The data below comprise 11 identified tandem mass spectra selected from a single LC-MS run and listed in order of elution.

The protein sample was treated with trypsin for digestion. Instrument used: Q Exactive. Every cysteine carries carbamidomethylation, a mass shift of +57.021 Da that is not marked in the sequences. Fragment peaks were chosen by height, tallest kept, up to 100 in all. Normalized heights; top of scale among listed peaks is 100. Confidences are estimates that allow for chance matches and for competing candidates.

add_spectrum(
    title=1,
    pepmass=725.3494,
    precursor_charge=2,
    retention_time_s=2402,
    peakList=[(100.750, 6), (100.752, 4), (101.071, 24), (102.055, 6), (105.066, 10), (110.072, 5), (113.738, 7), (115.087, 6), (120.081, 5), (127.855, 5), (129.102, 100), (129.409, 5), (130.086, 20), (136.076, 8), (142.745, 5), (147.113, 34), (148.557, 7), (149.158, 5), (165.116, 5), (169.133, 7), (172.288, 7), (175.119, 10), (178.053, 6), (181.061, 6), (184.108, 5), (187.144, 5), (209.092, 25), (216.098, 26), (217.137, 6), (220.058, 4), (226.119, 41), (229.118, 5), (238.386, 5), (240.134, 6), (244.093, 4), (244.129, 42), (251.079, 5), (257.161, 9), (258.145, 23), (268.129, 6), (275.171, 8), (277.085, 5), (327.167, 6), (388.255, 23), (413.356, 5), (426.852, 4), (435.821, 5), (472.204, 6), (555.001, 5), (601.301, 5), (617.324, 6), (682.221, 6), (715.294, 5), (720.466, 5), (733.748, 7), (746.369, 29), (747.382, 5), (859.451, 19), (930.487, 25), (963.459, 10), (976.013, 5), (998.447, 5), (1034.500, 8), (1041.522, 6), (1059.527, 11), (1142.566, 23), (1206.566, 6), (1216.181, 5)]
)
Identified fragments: 147.113: y1+ +K; 275.171: y2+ +Q; 388.255: y3+ +L; 617.324: y5+ +ND; 746.369: y6+ +E; 859.451: y7+ +L; 930.487: y8+ +A; 1059.527: y9+ +E; 1206.566: y10+ +M(+15.99); 244.129: b2+ +DK; 129.102: y1-H2O+; 130.086: y1-NH3+; 257.161: y2-H2O+; 258.145: y2-NH3+; 1041.522: y9-H2O+; 1142.566: y10-CH4SO+; 226.119: b2-H2O+; 327.167: b3-CH4SO+; 998.447: b9-CH4SO+; 472.204: int LEND; 101.071: imm Q; 102.055: imm E
ID: DKM(+15.99)EALENDLQK
How sure: 0.99
Modified residues: oxidation on M3
Monoisotopic mass: 1448.6817 Da
Backbone bonds with an ion: 9 of 11
Order taken from the database: D1-K2, N8-D9

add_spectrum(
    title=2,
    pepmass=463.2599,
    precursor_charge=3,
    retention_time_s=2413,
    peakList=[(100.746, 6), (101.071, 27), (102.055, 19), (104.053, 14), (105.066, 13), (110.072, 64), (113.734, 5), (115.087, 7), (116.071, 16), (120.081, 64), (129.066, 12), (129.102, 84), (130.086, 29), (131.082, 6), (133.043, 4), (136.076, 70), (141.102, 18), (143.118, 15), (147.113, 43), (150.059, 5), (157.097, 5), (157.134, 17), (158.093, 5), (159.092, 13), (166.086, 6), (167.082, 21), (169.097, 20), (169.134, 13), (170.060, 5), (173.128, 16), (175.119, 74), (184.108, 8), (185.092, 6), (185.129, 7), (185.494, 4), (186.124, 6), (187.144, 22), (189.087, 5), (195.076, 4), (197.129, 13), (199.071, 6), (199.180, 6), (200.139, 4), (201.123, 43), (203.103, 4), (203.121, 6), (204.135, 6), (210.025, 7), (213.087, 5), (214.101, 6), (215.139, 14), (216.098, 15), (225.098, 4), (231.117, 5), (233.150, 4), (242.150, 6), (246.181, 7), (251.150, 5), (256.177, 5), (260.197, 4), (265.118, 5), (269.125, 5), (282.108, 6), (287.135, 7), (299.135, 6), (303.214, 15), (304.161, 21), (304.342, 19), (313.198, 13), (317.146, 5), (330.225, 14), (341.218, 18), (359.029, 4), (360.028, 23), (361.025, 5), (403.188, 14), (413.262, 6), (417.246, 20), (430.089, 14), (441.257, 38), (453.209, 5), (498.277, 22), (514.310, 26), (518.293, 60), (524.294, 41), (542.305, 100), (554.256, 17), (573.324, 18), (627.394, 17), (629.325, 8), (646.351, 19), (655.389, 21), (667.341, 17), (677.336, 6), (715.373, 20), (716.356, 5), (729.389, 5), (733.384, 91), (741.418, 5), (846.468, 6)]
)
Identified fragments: 175.119: y1+ +R; 304.161: y2+ +E; 417.246: y3+ +I; 518.293: y4+ +T; 646.351: y5+ +Q; 733.384: y6+ +S; 846.468: y7+ +L; 256.177: b2+ +RV; 313.198: b3+ +G; 441.257: b4+ +Q; 542.305: b5+ +T; 655.389: b6+ +L; 158.093: y1-NH3+; 287.135: y2-NH3+; 629.325: y5-NH3+; 715.373: y6-H2O+; 716.356: y6-NH3+; 120.081: b2-NH3++; 524.294: b5-H2O+; 413.262: a4+; 514.310: a5+; 627.394: a6+; 299.135: int SQT-H2O; 317.146: int SQT; 101.071: imm Q; 102.055: imm E
ID: RVGQTLSQTIER
How sure: 0.99
Modified residues: none
Monoisotopic mass: 1386.7579 Da
Backbone bonds with an ion: 10 of 11
Order taken from the database: R1-V2

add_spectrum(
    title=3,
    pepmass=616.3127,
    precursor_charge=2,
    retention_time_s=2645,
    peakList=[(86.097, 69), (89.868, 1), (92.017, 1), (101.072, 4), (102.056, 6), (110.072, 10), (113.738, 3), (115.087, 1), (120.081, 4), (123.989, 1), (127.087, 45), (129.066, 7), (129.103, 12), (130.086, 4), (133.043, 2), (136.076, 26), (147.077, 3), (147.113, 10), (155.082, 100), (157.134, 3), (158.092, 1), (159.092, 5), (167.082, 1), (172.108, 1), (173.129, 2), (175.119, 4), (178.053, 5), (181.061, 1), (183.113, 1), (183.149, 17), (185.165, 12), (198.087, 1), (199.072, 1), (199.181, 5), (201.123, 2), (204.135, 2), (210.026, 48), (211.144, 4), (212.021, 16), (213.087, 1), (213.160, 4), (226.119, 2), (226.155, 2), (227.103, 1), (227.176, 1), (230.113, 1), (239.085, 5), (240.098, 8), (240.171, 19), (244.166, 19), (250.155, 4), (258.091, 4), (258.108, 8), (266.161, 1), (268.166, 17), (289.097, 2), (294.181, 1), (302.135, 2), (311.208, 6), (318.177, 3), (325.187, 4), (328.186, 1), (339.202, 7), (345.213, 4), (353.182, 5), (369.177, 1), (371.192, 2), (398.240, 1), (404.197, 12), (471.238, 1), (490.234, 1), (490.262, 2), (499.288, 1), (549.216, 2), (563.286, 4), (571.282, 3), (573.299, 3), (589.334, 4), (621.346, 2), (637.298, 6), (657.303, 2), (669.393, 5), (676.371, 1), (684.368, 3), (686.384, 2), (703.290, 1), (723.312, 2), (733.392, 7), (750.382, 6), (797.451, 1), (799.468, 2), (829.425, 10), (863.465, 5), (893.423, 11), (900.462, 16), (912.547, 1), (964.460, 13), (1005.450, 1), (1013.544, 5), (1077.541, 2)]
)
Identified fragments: 147.113: y1+ +K; 244.166: y2+ +P; 345.213: y3+ +T; 563.286: y5+ +M(+15.99)A; 676.371: y6+ +I; 733.392: y7+ +G; 893.423: y8+ +C; 964.460: y9+ +A; 1077.541: y10+ +I; 155.082: b2+ +GP; 268.166: b3+ +I; 339.202: b4+ +A; 129.103: y1-H2O+; 130.086: y1-NH3+; 226.155: y2-H2O+; 328.186: y3-NH3+; 398.240: y4-H2O+; 499.288: y5-CH4SO+; 669.393: y7-CH4SO+; 829.425: y8-CH4SO+; 900.462: y9-CH4SO+; 1013.544: y10-CH4SO+; 250.155: b3-H2O+; 127.087: a2+; 240.171: a3+; 311.208: a4+; 183.149: int PI-CO; 211.144: int PI; 289.097: int ACG; 86.097: imm L/I; 133.043: imm C(cam)
ID: GPIACGIM(+15.99)ATPK
How sure: 0.99
Modified residues: oxidation on M8
Monoisotopic mass: 1230.6101 Da
Backbone bonds with an ion: 9 of 11
Order taken from the database: G1-P2, M8-A9

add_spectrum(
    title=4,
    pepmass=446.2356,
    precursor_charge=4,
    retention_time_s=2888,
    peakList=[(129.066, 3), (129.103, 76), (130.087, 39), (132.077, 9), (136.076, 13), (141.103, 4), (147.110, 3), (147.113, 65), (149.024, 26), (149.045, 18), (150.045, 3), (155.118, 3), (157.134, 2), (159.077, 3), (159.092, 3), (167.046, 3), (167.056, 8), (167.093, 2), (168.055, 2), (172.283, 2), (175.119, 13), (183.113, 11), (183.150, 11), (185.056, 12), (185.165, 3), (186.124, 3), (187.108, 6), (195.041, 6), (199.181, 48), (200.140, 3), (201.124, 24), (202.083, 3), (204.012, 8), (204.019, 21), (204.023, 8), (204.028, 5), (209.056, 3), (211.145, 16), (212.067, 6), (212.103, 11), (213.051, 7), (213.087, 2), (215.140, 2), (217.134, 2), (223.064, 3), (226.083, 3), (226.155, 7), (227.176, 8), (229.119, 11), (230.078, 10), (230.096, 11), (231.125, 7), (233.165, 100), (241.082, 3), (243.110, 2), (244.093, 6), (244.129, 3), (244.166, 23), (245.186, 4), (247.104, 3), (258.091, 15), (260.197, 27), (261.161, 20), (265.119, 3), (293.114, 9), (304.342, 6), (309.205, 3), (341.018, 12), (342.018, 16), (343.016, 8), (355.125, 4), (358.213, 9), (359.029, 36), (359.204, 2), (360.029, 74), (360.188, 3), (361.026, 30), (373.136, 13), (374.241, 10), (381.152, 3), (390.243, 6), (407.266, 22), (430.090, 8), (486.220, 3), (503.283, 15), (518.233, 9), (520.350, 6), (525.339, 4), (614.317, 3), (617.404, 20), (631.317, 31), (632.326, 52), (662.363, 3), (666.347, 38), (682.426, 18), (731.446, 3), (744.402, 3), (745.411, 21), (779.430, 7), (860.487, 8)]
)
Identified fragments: 147.113: y1+ +K; 260.197: y2+ +L; 407.266: y3+ +F; 520.350: y4+ +L; 617.404: y5+ +P; 309.205: y5++; 731.446: y6+ +N; 860.487: y7+ +E; 229.119: b2+ +LD; 129.103: y1-H2O+; 130.087: y1-NH3+; 390.243: y3-NH3+; 201.124: a2+
ID: LDNQEGKHENPLFLK
How sure: 0.99
Modified residues: none
Monoisotopic mass: 1780.9108 Da
Backbone bonds with an ion: 8 of 14
Order taken from the database: L1-D2, N3-H8

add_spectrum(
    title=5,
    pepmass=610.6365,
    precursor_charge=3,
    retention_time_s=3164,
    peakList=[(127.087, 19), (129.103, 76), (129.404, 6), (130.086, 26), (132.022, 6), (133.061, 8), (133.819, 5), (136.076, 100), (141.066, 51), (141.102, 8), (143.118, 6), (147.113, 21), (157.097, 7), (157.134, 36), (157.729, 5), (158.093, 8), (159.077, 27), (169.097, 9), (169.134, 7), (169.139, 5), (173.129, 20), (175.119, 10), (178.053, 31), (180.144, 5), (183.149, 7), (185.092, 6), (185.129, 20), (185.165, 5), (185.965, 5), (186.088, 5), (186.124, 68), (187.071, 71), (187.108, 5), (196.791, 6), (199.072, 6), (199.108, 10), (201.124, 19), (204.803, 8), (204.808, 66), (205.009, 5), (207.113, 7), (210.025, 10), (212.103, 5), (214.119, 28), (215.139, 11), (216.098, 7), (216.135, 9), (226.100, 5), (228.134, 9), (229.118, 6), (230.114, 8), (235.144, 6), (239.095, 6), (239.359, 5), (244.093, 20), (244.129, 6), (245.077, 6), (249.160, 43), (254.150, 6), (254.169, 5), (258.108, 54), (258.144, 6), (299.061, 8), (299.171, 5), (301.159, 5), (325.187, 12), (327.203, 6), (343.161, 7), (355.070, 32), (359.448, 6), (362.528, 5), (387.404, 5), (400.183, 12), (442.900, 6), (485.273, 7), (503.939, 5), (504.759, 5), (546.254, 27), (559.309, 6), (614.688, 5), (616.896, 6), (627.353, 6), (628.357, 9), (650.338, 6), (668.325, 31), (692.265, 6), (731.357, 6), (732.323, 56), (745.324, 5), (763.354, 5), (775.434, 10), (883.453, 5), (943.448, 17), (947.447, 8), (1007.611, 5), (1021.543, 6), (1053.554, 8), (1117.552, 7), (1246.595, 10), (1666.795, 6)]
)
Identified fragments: 147.113: y1+ +K; 732.323: y6+; 947.447: y8+ +SK; 1117.552: y10+ +GL; 1246.595: y11+ +E; 187.071: b2+ +AD; 258.108: b3+ +A; 883.453: b9+; 129.103: y1-H2O+; 130.086: y1-NH3+; 244.129: y2-H2O+; 668.325: y6-CH4SO+; 1053.554: y10-CH4SO+; 159.077: a2+; 230.114: a3+; 258.144: int GLS; 299.171: int AIN; 327.203: int INV; 343.161: int NVE; 400.183: int NVEG
ID: ADAINVEGLSKPPEM(+15.99)DK
How sure: 0.90
Modified residues: oxidation on M15
Monoisotopic mass: 1828.8877 Da
Backbone bonds with an ion: 7 of 16
Order taken from the database: A1-D2, I4-V6, G8-L9, S10-K11, P12-D16

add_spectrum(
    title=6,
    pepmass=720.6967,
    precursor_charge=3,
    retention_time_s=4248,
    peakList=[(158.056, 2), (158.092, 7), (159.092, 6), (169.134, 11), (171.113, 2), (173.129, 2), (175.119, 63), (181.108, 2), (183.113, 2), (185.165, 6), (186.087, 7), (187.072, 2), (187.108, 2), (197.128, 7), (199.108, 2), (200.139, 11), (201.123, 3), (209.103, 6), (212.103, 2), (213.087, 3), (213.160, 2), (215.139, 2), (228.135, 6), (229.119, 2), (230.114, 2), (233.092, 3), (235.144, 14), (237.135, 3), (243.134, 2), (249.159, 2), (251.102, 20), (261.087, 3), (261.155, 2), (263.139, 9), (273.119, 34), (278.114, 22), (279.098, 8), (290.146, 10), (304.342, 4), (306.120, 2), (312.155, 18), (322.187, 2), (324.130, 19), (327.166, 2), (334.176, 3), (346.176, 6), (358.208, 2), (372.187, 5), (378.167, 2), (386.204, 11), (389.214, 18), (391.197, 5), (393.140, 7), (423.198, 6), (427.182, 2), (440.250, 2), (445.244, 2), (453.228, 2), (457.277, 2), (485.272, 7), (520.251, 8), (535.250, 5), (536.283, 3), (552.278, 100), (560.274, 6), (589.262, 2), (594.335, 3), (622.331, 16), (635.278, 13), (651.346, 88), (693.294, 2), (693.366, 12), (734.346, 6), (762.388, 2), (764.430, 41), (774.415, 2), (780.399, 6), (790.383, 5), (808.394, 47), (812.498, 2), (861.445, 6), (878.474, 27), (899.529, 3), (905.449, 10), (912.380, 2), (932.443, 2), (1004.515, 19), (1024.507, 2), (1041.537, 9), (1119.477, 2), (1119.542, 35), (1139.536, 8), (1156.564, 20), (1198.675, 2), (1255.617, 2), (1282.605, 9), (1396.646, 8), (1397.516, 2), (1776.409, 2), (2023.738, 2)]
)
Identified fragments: 175.119: y1+ +R; 290.146: y2+ +D; 389.214: y3+ +V; 552.278: y4+ +Y; 651.346: y5+ +V; 764.430: y6+ +L; 878.474: y7+ +N; 1041.537: y8+ +Y; 1156.564: y9+ +D; 273.119: b3+ +SGQ; 386.204: b4+ +L; 485.272: b5+ +V; 622.331: b6+ +H; 693.366: b7+ +A; 808.394: b8+ +D; 905.449: b9+ +P; 453.228: b9++; 1004.515: b10+ +V; 1119.542: b11+ +D; 560.274: b11++; 1282.605: b12+ +Y; 1396.646: b13+ +N; 158.092: y1-NH3+; 372.187: y3-NH3+; 535.250: y4-NH3+; 861.445: y7-NH3+; 1024.507: y8-NH3+; 1139.536: y9-NH3+; 790.383: b8-H2O+; 358.208: a4+; 457.277: a5+; 594.335: a6+; 780.399: a8+; 169.134: int PV-CO; 181.108: int HA-CO; 185.165: int LV-CO; 186.087: int GQ; 187.072: int AD; 197.128: int PV; 200.139: int NL-CO; 209.103: int HA; 213.087: int DP; 213.160: int LV; 228.135: int NL; 235.144: int VY-CO; 237.135: int VH; 251.102: int DY-CO; 263.139: int VY; 278.114: int YN; 279.098: int DY; 312.155: int DPV; 324.130: int HAD; 378.167: int VDY; 391.197: int YNL; 393.140: int DYN; 423.198: int VHAD; 427.182: int DPVD; 589.262: int PVDYN
ID: SGQLVHADPVDYNLVYVDR
How sure: 0.99
Modified residues: none
Monoisotopic mass: 2159.0647 Da
Backbone bonds with an ion: 16 of 18
Order taken from the database: S1-Q3

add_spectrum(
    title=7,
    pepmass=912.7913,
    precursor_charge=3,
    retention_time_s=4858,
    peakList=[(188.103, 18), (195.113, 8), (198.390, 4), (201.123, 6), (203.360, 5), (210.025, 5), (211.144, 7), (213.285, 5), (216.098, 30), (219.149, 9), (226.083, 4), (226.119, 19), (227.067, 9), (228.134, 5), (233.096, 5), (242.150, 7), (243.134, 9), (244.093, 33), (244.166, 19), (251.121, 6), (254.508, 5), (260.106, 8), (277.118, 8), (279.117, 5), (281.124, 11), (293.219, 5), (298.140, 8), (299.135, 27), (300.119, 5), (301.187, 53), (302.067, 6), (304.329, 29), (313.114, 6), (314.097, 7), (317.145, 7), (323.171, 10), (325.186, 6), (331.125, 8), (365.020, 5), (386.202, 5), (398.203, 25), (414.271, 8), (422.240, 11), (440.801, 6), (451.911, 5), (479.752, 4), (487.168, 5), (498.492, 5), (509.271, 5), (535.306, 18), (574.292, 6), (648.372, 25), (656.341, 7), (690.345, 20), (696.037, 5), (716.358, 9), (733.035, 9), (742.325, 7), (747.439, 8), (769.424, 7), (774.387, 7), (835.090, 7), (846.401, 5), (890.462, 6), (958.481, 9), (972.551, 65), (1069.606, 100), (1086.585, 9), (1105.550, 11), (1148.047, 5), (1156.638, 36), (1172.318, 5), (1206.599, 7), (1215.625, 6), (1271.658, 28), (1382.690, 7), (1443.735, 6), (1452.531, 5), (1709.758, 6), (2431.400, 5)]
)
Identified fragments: 244.166: y2+ +PK; 301.187: y3+ +G; 414.271: y4+ +I; 648.372: y6+ +SF; 747.439: y7+ +V; 972.551: y9+ +PQ; 1069.606: y10+ +P; 535.306: y10++; 1156.638: y11+ +S; 1271.658: y12+ +D; 216.098: b2+ +NT; 317.145: b3+ +T; 716.358: b7+; 958.481: b9+ +EL; 1105.550: b10+ +F; 1206.599: b11+ +T; 1382.690: y13-NH3+; 299.135: b3-H2O+; 300.119: b3-NH3+; 398.203: b4-H2O+; 188.103: a2+; 195.113: int PP; 201.123: int TV; 226.119: int PQ; 228.134: int QV; 233.096: int TM; 243.134: int EL; 244.093: int QD; 260.106: int MQ; 313.114: int QDS-H2O; 323.171: int PPQ; 325.186: int PQV; 331.125: int QDS; 422.240: int PPQV; 509.271: int PPQVS; 656.341: int PPQVSF
ID: NTTVGKDELFTMQDSPPQVSFIGPK
How sure: 0.99
Modified residues: none
Monoisotopic mass: 2735.3476 Da
Backbone bonds with an ion: 15 of 24
Order taken from the database: N1-T2, V4-D7, E8-L9, M12-Q13, P17-Q18, S20-F21, P24-K25

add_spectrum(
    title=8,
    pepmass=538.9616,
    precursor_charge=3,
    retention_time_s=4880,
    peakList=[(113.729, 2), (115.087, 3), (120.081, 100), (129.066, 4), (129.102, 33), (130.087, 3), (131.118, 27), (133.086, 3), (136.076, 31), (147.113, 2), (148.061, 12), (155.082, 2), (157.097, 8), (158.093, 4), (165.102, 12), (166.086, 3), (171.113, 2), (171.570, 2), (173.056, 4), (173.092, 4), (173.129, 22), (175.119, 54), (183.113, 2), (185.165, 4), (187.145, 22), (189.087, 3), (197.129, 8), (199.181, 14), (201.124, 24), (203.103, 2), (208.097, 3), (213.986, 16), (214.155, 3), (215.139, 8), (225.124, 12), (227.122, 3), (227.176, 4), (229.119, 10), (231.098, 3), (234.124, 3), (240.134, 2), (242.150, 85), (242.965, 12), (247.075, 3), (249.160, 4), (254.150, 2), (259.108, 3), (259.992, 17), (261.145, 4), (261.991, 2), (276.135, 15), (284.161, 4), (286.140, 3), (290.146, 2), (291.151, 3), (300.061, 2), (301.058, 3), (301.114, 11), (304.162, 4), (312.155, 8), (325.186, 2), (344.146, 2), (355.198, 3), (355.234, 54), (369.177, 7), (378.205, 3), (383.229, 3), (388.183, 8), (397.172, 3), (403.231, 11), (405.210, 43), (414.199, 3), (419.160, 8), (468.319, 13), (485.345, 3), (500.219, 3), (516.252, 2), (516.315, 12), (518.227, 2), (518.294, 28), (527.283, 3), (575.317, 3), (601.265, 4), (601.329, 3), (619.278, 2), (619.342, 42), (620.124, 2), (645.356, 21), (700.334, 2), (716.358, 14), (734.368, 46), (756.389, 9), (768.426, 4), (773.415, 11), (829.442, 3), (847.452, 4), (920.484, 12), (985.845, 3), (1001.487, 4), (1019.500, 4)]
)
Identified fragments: 175.119: y1+ +R; 304.162: y2+ +E; 405.210: y3+ +T; 518.294: y4+ +L; 619.342: y5+ +T; 734.368: y6+ +D; 847.452: y7+ +L; 1019.500: y9+ +GD; 242.150: b2+ +IQ; 355.234: b3+ +L; 468.319: b4+ +L; 768.426: b7+ +QGD; 158.093: y1-NH3+; 388.183: y3-NH3+; 601.329: y5-H2O+; 716.358: y6-H2O+; 829.442: y7-H2O+; 1001.487: y9-H2O+; 225.124: b2-NH3+; 214.155: a2+; 286.140: int GDL; 301.114: int QGD; 344.146: int DLD; 414.199: int LQGD
ID: IQLLQGDLDTLTER
How sure: 0.99
Modified residues: none
Monoisotopic mass: 1613.8625 Da
Backbone bonds with an ion: 11 of 13
Order taken from the database: I1-Q2, G6-D7

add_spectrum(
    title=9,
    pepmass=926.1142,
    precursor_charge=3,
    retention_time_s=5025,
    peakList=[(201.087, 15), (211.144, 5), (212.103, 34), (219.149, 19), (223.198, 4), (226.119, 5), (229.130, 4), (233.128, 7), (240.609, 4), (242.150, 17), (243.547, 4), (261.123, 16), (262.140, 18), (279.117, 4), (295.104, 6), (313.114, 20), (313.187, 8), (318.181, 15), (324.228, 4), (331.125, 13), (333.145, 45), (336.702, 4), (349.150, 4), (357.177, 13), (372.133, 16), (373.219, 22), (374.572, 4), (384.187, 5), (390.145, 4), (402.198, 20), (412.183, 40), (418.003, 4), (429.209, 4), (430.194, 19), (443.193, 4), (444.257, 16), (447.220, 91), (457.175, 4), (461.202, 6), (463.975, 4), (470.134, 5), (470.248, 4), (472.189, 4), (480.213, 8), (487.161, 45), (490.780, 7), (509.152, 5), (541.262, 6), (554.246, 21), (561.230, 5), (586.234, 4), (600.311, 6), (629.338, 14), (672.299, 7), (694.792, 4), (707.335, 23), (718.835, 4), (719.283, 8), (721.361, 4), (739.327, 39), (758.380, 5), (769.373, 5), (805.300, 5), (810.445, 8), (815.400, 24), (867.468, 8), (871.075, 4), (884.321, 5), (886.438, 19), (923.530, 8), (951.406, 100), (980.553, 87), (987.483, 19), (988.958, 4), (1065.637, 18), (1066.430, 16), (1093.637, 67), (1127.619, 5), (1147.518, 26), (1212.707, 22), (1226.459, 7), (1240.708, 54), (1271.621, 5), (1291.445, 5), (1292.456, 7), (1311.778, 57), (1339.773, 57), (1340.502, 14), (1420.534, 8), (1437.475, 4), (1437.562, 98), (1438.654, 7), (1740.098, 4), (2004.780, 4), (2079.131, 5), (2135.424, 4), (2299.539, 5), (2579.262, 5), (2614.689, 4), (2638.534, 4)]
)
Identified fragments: 262.140: y2+ +DK; 554.246: y4+ +YE; 739.327: y6+ +GQ; 951.406: y8+ +PD; 1066.430: y9+ +D; 1226.459: y10+ +C; 1340.502: y11+ +N; 1437.562: y12+ +P; 719.283: y12++; 600.311: b5+; 810.445: b7+ +PL; 923.530: b8+ +L; 980.553: b9+ +G; 490.780: b9++; 1093.637: b10+ +I; 1240.708: b11+ +F; 1339.773: b12+ +V; 333.145: y5-NH3++; 1420.534: y12-NH3+; 1065.637: a10+; 1212.707: a11+; 1311.778: a12+; 211.144: int PL; 212.103: int PN; 313.114: int SQD-H2O; 318.181: int GIF; 324.228: int PLL; 331.125: int SQD; 349.150: int GQY; 372.133: int PNC; 487.161: int PNCD; 561.230: int PDGQY
ID: LSQDRPLLGIFVPNCDPDGQYEDK
How sure: 0.99
Modified residues: only the fixed ones
Monoisotopic mass: 2775.3174 Da
Backbone bonds with an ion: 14 of 23
Order taken from the database: L1-R5, P6-L7, P17-D18, G19-Q20, Y21-E22, D23-K24

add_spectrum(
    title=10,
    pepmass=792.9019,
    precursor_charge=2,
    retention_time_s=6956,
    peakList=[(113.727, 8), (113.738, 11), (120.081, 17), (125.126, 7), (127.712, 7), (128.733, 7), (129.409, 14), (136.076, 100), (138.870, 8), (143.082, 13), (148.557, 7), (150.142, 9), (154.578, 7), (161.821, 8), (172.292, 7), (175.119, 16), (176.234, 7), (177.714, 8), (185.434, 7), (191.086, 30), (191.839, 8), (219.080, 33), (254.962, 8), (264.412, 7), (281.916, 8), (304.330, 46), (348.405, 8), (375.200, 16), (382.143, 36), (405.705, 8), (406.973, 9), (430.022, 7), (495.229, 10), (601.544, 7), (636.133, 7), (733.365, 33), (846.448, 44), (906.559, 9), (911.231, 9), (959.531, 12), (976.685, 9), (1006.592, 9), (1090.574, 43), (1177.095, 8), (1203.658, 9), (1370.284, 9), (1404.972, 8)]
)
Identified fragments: 175.119: y1+ +R; 375.200: y3+ +AE; 733.365: y6+ +NML; 846.448: y7+ +L; 959.531: y8+ +L; 1090.574: y9+ +M; 1203.658: y10+ +L; 219.080: b2+ +SM; 382.143: b3+ +Y; 495.229: b4+ +L; 191.086: a2+; 136.076: imm Y
ID: SMYLMLLNMLAER
How sure: 0.99
Modified residues: none
Monoisotopic mass: 1583.7874 Da
Backbone bonds with an ion: 8 of 12
Order taken from the database: S1-M2, N8-L10, A11-E12

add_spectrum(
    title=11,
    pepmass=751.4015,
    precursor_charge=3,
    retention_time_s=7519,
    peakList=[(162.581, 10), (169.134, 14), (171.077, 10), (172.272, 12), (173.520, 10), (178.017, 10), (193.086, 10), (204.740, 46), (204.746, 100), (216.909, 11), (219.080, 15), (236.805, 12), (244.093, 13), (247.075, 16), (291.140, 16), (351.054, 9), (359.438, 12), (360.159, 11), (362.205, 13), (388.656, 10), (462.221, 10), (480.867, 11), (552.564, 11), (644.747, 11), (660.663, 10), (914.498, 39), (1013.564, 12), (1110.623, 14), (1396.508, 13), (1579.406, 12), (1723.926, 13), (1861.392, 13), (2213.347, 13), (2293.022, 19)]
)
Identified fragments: 362.205: y4+; 914.498: y8+; 1013.564: y9+ +V; 1110.623: y10+ +P; 247.075: b2+ +DM; 360.159: b3+ +L; 219.080: a2+
ID: DMLINEEILAPVYYIIGGTK
How sure: 0.90
Modified residues: none
Monoisotopic mass: 2251.1810 Da
Backbone bonds with an ion: 6 of 19
Order taken from the database: D1-M2, I4-A10, Y13-I16, G17-K20